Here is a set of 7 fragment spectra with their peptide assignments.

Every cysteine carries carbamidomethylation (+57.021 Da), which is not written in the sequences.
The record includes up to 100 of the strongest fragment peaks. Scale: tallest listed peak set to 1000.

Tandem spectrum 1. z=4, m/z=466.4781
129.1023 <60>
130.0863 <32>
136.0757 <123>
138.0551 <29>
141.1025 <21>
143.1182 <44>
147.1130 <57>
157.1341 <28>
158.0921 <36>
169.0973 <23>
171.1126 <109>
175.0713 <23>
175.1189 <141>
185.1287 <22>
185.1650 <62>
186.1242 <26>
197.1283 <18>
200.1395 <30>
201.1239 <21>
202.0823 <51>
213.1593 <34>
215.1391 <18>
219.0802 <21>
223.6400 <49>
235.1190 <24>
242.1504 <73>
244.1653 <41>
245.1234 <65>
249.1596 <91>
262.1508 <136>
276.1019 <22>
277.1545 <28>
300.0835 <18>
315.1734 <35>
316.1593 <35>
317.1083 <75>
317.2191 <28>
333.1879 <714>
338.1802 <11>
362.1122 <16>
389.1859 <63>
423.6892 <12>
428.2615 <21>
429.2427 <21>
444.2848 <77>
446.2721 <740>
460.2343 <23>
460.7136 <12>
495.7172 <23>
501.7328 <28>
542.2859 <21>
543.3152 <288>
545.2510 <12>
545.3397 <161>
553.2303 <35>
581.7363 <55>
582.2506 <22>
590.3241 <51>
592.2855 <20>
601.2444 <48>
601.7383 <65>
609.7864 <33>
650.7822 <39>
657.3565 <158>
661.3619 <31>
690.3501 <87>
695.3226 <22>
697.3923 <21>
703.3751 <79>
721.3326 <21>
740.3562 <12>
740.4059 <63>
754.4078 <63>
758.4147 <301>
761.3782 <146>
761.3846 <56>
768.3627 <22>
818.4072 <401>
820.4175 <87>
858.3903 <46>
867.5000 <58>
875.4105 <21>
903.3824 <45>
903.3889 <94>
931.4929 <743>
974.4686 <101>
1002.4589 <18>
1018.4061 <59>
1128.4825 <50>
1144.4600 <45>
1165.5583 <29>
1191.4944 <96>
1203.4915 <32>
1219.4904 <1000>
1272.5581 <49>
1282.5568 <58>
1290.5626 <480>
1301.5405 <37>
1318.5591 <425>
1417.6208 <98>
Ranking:
1. SNDPHGLHCSGGVVLASR: very high, 99%
Explained intensity: 55%
Measured neutral mass: 1861.883 Da
Order not shown by the fragments: S1-N2, P4-L7
Identified fragments: [(1219.4904, "b12"), (446.2721, "y4"), (333.1879, "y3"), (1290.5626, "a13"), (1318.5591, "b13"), (545.3397, "y5"), (175.1189, "y1"), (262.1508, "y2"), (171.1126, "GL internal"), (1417.6208, "b14"), (1191.4944, "a12"), (317.1083, "b3"), (245.1234, "y2-17"), (601.7383, "b12-17^2"), (185.1650, "VL-28 internal"), (1018.4061, "b9"), (581.7363, "b11^2"), (202.0823, "b2"), (223.6400, "y4^2"), (601.2444, "b12-18^2"), (858.3903, "b8"), (1144.4600, "b11-18"), (143.1182, "GL-28 internal"), (650.7822, "b13-18^2"), (1301.5405, "b13-17"), (158.0921, "y1-17"), (315.1734, "y3-18"), (553.2303, "b10^2"), (316.1593, "y3-17"), (213.1593, "VL internal"), (157.1341, "LA-28 internal"), (235.1190, "PH internal"), (185.1287, "LA internal"), (542.2859, "PHGLH internal"), (428.2615, "y4-18"), (429.2427, "y4-17"), (721.3326, "b7"), (300.0835, "b3-17"), (362.1122, "CSGG internal")]

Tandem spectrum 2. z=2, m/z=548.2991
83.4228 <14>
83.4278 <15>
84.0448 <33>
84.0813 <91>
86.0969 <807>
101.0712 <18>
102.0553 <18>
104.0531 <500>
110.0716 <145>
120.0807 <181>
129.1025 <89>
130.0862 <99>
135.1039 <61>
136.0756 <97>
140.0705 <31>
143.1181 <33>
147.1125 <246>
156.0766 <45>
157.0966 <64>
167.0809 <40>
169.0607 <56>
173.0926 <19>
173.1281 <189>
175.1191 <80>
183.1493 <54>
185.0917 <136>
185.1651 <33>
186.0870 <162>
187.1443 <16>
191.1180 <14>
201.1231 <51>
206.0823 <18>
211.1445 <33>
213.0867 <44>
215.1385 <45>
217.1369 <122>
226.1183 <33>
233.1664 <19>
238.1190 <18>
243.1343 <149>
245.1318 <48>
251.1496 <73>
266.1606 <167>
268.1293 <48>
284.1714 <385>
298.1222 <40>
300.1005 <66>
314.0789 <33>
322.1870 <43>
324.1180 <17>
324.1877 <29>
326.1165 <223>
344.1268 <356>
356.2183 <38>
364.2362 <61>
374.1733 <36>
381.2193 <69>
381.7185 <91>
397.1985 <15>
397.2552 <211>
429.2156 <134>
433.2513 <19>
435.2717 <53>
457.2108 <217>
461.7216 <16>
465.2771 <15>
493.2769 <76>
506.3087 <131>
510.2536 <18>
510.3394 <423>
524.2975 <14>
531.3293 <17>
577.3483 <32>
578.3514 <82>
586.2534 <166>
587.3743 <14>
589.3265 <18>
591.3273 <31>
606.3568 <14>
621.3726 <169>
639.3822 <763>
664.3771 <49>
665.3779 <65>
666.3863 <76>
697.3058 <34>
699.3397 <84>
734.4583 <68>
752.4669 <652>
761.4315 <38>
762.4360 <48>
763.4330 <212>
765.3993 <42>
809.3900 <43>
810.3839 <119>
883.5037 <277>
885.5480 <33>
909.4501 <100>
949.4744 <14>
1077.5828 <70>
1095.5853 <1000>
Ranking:
1. (-17.03)-QTMLELLHK: very high, 99%
Explained intensity: 72%
Measured neutral mass: 1094.584 Da
Order not shown by the fragments: Q1-T2
Identified fragments: [(1095.5853, "precursor"), (86.0969, "immonium L/I"), (639.3822, "y5"), (752.4669, "y6"), (104.0531, "immonium M"), (510.3394, "y4"), (284.1714, "y2"), (344.1268, "b3"), (883.5037, "y7"), (147.1125, "y1"), (326.1165, "b3-18"), (457.2108, "b4"), (397.2552, "y3"), (621.3726, "y5-18"), (266.1606, "y2-18"), (586.2534, "b5"), (243.1343, "LE internal"), (110.0716, "immonium H"), (185.0917, "a2"), (429.2156, "a4"), (217.1369, "ML-28 internal"), (130.0862, "y1-17"), (84.0813, "immonium K-17"), (129.1025, "y1-18"), (699.3397, "b6"), (493.2769, "ELLH internal"), (251.1496, "LH internal"), (734.4583, "y6-18"), (364.2362, "LLH internal"), (245.1318, "ML internal"), (215.1385, "LE-28 internal"), (213.0867, "b2"), (356.2183, "LEL internal"), (374.1733, "MLE internal"), (84.0448, "a1"), (433.2513, "y7-18^2"), (101.0712, "immonium Q"), (102.0553, "immonium E"), (949.4744, "b8")]

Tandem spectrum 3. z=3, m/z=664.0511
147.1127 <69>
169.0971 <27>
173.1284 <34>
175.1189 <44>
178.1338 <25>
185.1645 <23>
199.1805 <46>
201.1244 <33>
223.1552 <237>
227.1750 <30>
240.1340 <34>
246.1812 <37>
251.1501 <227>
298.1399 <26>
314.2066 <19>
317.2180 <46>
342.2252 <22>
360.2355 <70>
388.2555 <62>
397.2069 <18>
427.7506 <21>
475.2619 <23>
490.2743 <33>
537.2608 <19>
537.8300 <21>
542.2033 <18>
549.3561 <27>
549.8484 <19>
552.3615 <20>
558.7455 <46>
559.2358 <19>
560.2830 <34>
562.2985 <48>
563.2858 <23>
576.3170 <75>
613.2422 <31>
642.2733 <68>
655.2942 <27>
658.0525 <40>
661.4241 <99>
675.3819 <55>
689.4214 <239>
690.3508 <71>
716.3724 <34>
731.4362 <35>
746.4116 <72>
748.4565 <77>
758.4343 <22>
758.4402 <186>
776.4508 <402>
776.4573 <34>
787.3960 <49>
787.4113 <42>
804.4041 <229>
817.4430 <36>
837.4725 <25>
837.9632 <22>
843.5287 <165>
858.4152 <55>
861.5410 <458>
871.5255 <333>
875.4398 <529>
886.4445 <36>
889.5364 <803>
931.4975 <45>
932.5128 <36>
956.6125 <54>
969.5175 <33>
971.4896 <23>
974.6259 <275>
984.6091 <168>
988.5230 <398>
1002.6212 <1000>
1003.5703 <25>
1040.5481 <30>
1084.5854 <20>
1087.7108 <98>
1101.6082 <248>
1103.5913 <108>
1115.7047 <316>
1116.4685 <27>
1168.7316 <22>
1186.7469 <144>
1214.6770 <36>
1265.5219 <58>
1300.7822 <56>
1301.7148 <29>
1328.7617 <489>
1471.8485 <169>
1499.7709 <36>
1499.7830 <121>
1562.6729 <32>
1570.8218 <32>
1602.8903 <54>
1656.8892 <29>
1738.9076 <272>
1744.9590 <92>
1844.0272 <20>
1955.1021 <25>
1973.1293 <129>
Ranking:
1. GKRPIHSILIANNGMAAVK: very high, 99%
Explained intensity: 72%
Measured neutral mass: 1989.131 Da
Order not shown by the fragments: G1-R3, P4-I5
Identified fragments: [(1002.6212, "b9"), (889.5364, "b8"), (875.4398, "y9"), (861.5410, "a8"), (776.4508, "b7"), (988.5230, "y10"), (871.5255, "b8-18"), (1115.7047, "b10"), (974.6259, "a9"), (1101.6082, "y11"), (689.4214, "b6"), (223.1552, "IH-28 internal"), (804.4041, "y8"), (251.1501, "IH internal"), (758.4402, "b7-18"), (1471.8485, "b14"), (984.6091, "b9-18"), (1186.7469, "b11"), (661.4241, "a6"), (1087.7108, "a10"), (1744.9590, "b17"), (748.4565, "a7"), (576.3170, "y6"), (147.1127, "y1"), (388.2555, "y4"), (1300.7822, "b12"), (858.4152, "y9-17"), (1602.8903, "b15"), (317.2180, "y3"), (199.1805, "IL-28 internal"), (658.0525, "precursor-18^3"), (246.1812, "y2"), (173.1284, "SI-28 internal"), (201.1244, "SI internal"), (227.1750, "IL internal"), (1656.8892, "b16-17"), (1301.7148, "y13"), (169.0971, "b2-17"), (549.3561, "b10-18^2"), (837.4725, "b16^2"), (971.4896, "y10-17"), (342.2252, "b3"), (1168.7316, "b11-18"), (1844.0272, "b18"), (552.3615, "b5"), (1084.5854, "y11-17"), (314.2066, "SIL internal"), (549.8484, "b10-17^2")]

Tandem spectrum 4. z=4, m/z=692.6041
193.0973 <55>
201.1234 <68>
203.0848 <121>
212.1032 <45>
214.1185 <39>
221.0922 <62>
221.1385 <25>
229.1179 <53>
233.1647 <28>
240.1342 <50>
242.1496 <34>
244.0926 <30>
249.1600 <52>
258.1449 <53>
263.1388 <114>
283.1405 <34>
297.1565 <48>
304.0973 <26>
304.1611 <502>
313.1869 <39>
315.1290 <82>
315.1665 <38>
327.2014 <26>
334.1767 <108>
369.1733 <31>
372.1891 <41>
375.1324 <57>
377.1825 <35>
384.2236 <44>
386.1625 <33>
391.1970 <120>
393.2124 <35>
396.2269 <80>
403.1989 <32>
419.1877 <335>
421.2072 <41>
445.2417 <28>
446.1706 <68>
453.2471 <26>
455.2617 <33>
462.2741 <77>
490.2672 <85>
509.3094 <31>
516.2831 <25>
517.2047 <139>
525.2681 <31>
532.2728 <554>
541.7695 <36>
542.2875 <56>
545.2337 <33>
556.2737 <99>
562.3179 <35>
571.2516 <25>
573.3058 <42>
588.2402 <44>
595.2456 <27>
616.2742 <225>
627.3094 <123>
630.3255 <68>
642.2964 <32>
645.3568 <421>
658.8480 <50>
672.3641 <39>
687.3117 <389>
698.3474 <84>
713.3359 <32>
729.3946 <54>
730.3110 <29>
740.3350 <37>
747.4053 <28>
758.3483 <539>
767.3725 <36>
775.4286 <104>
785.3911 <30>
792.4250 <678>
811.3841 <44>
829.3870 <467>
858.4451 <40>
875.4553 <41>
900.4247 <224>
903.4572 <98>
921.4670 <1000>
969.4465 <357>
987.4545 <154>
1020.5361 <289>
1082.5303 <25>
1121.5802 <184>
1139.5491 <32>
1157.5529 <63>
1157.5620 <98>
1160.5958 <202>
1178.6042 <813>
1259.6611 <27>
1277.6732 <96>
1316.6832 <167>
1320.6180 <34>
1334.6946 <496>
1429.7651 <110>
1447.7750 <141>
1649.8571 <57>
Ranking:
1. AMGDAAVAAAASIGYIGVGTVEFLLDER: very high, 99%
Explained intensity: 82%
Measured neutral mass: 2766.387 Da
Order not shown by the fragments: A1-M2, G3-D4, I13-G14, E27-R28
Identified fragments: [(921.4670, "y7"), (1178.6042, "y10"), (792.4250, "y6"), (532.2728, "y4"), (758.3483, "b9"), (304.1611, "y2"), (1334.6946, "y12"), (829.3870, "b10"), (645.3568, "y5"), (687.3117, "b8"), (969.4465, "b12-18"), (419.1877, "y3"), (1020.5361, "y8"), (616.2742, "b7"), (900.4247, "b11"), (1160.5958, "y10-18"), (1121.5802, "y9"), (1316.6832, "y12-18"), (987.4545, "b12"), (1447.7750, "y13"), (517.2047, "b6"), (203.0848, "b2"), (391.1970, "GYIG internal"), (1429.7651, "y13-18"), (334.1767, "IGY internal"), (1157.5620, "b14"), (903.4572, "y7-18"), (1277.6732, "y11"), (315.1290, "GDAA internal"), (201.1234, "SI internal"), (446.1706, "b5"), (221.0922, "GY internal"), (1649.8571, "y15-18"), (375.1324, "b4"), (193.0973, "GY-28 internal"), (258.1449, "SIG internal"), (229.1179, "VE internal"), (240.1342, "SIG-18 internal"), (658.8480, "y12-18^2"), (811.3841, "b10-18"), (421.2072, "SIGY internal"), (214.1185, "AAA internal"), (313.1869, "AAVA internal"), (315.1665, "GVGT internal"), (740.3350, "b9-18"), (1320.6180, "b15"), (242.1496, "AAV internal"), (1139.5491, "b14-18"), (244.0926, "GDA internal"), (1259.6611, "y11-18"), (327.2014, "IGVG internal"), (304.0973, "MGD internal"), (1082.5303, "b13-18")]

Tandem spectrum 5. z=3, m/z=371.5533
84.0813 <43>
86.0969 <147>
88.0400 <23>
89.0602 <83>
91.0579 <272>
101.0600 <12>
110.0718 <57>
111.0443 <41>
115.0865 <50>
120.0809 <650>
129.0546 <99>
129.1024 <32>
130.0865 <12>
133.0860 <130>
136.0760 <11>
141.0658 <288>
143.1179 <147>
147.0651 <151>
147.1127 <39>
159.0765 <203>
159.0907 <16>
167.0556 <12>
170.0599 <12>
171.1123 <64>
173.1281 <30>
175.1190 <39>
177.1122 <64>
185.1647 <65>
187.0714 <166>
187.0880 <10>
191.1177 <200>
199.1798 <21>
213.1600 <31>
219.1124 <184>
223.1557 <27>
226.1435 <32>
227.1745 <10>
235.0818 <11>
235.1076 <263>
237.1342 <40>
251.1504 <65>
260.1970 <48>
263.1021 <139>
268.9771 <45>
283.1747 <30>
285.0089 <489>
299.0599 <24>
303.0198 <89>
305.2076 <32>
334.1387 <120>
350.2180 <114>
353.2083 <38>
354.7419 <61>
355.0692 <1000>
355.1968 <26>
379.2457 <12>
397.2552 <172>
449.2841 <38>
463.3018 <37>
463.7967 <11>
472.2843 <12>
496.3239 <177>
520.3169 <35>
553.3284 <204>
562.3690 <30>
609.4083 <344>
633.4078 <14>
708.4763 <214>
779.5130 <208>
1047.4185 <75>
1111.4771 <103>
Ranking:
1. ADFAVLVHLK: very high, 99%
Explained intensity: 38%
Measured neutral mass: 1111.638 Da
Order not shown by the fragments: A1-D2
Identified fragments: [(120.0809, "immonium F"), (609.4083, "y5"), (708.4763, "y6"), (779.5130, "y7"), (159.0765, "a2"), (496.3239, "y4"), (397.2552, "y3"), (187.0714, "b2"), (86.0969, "immonium L/I"), (334.1387, "b3"), (350.2180, "LVH internal"), (354.7419, "y6^2"), (110.0718, "immonium H"), (260.1970, "y2"), (84.0813, "immonium K-17"), (147.1127, "y1"), (449.2841, "VLVH internal"), (463.3018, "LVHL internal"), (305.2076, "y5^2"), (129.1024, "y1-18"), (88.0400, "immonium D"), (130.0865, "y1-17"), (379.2457, "y3-18"), (463.7967, "y8^2")]

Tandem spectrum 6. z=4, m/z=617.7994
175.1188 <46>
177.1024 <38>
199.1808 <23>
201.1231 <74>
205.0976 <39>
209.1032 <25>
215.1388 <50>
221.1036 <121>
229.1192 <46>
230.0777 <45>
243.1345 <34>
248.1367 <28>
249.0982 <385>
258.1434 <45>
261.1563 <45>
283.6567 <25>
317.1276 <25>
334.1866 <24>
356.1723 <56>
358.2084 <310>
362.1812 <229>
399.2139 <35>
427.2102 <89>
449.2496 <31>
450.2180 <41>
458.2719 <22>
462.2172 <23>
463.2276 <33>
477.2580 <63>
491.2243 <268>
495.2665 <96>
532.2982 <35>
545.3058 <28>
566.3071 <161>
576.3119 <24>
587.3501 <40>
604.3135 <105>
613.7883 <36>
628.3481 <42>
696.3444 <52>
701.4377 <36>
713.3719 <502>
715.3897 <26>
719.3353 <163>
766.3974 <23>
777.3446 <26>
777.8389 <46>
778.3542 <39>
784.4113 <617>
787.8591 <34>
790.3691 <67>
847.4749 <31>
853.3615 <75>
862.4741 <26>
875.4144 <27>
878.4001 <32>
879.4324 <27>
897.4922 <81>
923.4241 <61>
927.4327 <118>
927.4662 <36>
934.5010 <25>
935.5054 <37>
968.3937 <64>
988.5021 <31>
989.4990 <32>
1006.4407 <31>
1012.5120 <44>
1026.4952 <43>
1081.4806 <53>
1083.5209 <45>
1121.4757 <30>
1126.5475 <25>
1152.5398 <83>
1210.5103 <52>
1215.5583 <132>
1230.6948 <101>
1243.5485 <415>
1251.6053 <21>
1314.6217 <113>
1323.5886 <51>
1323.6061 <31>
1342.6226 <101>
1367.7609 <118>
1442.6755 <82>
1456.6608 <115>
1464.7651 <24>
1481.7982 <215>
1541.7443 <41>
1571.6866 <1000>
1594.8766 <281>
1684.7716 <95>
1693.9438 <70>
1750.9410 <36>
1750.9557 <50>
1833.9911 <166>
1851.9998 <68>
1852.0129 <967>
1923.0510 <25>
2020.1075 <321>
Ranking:
1. (-17.03)-QHLEIDAHVGCVNDLAFAHPNK: very high, 99%
Explained intensity: 63%
Measured neutral mass: 2467.168 Da
Order not shown by the fragments: Q1-H2, N21-K22
Identified fragments: [(1571.6866, "b14"), (784.4113, "y7"), (713.3719, "y6"), (1243.5485, "b11"), (249.0982, "b2"), (358.2084, "y3"), (491.2243, "b4"), (362.1812, "b3"), (719.3353, "b6"), (566.3071, "y5"), (1215.5583, "a11"), (221.1036, "a2"), (927.4327, "b8"), (1456.6608, "b13"), (1314.6217, "a12"), (604.3135, "b5"), (1342.6226, "b12"), (495.2665, "y4"), (1684.7716, "b15"), (427.2102, "AFAH internal"), (1152.5398, "b21-18^2"), (1442.6755, "y13"), (897.4922, "y8"), (201.1231, "ID-28 internal"), (790.3691, "b7"), (477.2580, "y4-18"), (356.1723, "FAH internal"), (696.3444, "y6-17"), (215.1388, "LE-28 internal"), (777.8389, "b14-17^2"), (229.1192, "ID internal"), (1083.5209, "b10"), (230.0777, "ND internal"), (261.1563, "y2"), (1012.5120, "y9"), (1026.4952, "b9"), (1541.7443, "y14"), (243.1345, "LE internal"), (463.2276, "a4"), (989.4990, "y18^2"), (878.4001, "b16^2"), (449.2496, "y8^2"), (248.1367, "y4^2"), (875.4144, "y16^2"), (777.3446, "b14-18^2"), (283.6567, "y5^2"), (209.1032, "AH internal"), (317.1276, "VGC internal"), (1126.5475, "y10"), (576.3119, "a5"), (334.1866, "a3")]

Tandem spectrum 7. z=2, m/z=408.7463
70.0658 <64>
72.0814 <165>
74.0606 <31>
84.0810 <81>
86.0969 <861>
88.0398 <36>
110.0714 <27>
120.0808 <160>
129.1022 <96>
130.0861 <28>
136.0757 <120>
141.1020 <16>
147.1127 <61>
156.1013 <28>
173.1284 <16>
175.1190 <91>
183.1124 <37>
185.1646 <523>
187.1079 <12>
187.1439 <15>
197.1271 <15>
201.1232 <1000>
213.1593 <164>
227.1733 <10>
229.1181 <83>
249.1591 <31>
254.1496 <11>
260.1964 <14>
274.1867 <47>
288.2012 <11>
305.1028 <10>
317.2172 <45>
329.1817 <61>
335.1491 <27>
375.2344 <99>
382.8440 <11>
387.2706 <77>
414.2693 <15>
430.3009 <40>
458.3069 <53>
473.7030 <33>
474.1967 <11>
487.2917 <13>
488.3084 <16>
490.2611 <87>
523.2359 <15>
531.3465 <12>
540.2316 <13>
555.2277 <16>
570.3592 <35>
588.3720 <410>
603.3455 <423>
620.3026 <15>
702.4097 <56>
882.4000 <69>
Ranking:
1. DIGTLGIK: very high, 99%
Explained intensity: 52%
Measured neutral mass: 815.478 Da
Order not shown by the fragments: D1-I2
Identified fragments: [(201.1232, "a2"), (86.0969, "immonium L/I"), (588.3720, "y6"), (129.1022, "y1-18"), (229.1181, "b2"), (84.0810, "immonium K-17"), (329.1817, "GTLG internal"), (147.1127, "y1"), (317.2172, "y3"), (430.3009, "y4"), (88.0398, "a1"), (570.3592, "y6-18"), (74.0606, "immonium T"), (130.0861, "y1-17"), (260.1964, "y2"), (531.3465, "y5")]

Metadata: The sample was sourced from Arabidopsis thaliana. Proteins were digested with trypsin. Acquisition instrument: Q Exactive HF. The software merged each recognised isotope cluster into one peak at charge 1.